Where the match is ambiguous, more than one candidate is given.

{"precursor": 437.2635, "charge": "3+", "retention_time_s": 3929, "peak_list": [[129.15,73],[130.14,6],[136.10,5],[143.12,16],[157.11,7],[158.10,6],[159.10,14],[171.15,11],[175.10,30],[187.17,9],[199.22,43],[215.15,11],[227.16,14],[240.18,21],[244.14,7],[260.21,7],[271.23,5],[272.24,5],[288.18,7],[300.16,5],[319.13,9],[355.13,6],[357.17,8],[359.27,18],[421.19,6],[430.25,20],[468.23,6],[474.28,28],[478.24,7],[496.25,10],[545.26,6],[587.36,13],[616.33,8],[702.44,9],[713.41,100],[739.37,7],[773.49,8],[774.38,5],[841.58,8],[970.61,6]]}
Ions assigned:
m/z 175.10: y1
m/z 359.27: y3
m/z 430.25: y4
m/z 545.26: y5
m/z 616.33: y6
m/z 713.41: y7
m/z 357.17: y7^2+
m/z 841.58: y8
m/z 421.19: y8^2+
m/z 970.61: y9
m/z 227.16: b2
m/z 157.11: y1-18
m/z 199.22: a2
Shortlist:
- LLLEKPADALAR - very high
PTMs: none
Chemical formula: C59H104N16O17
Cleavages seen: 9 of 11
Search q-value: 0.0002
Source protein: Uncharacterized protein (AB1Y20_012889, A0AB34IJP6)
Organism: Prymnesium parvum

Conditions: Species: Prymnesium parvum. The proteins had been digested by trypsin. Instrument: Orbitrap Fusion, HCD. Fragment tolerance: 0.5 m/z.